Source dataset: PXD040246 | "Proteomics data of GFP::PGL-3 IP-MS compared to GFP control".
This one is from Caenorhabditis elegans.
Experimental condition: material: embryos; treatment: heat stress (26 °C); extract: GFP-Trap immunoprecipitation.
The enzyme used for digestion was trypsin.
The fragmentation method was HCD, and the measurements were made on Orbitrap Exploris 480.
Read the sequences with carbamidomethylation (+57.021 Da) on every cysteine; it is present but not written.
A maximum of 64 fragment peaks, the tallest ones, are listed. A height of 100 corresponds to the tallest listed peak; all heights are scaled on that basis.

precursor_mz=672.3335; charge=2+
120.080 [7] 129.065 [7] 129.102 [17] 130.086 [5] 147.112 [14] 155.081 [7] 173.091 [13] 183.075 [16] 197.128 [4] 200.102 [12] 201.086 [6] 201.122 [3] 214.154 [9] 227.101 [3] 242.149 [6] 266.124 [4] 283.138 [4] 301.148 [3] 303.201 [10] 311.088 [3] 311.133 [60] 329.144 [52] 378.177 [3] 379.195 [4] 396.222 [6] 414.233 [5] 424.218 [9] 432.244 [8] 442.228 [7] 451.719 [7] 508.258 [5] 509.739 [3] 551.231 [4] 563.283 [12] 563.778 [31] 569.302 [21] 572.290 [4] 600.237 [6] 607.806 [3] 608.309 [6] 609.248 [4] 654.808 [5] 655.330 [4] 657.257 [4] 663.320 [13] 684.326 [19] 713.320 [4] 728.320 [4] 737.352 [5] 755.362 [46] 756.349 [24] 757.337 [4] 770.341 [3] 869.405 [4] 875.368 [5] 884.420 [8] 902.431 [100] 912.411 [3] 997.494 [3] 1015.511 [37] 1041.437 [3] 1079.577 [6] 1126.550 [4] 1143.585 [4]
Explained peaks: y1 +K (147.112), y3 +GV (303.201), y4 +E (432.244), y5 +H (569.302), y6 +D (684.326), y7 +A (755.362), y8 +F (902.431), y8²⁺ (451.719), y9 +I (1015.511), y9²⁺ (508.258), y10 +Q (1143.585), y10²⁺ (572.290), y11²⁺ +A (607.806), b2 +EA (201.086), b3 +Q (329.144), b4 +I (442.228), b8 (912.411), y1-H2O (129.102), y1-NH3 (130.086), y4-H2O (414.233), y7-H2O (737.352), y8-H2O (884.420), y9-H2O (997.494), y10-NH3 (1126.550), y10-H2O²⁺ (563.283), y10-NH3²⁺ (563.778), b2-H2O (183.075), b3-H2O (311.133), b4-H2O (424.218), b7-H2O (757.337), a2 (173.091), a3 (301.148), prec-H2O²⁺ (663.320), int AQ (200.102), int QI-CO (214.154), int QI (242.149), immonium F (120.080)
Interpretation: EAQIFADHEGVK
Posterior probability: 0.99
Other contenders: none found
Modifications: none | Elemental formula: C59H90N16O20 | Calculated monoisotopic mass: 1342.6517 Da | Share of listed intensity explained: 81% | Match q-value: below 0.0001 | From protein: Eukaryotic translation initiation factor 5B (iffb-1, G5EGT7) | Position in protein: 898-909 | Species: Caenorhabditis elegans | Residues the ladder does not order: G10-V11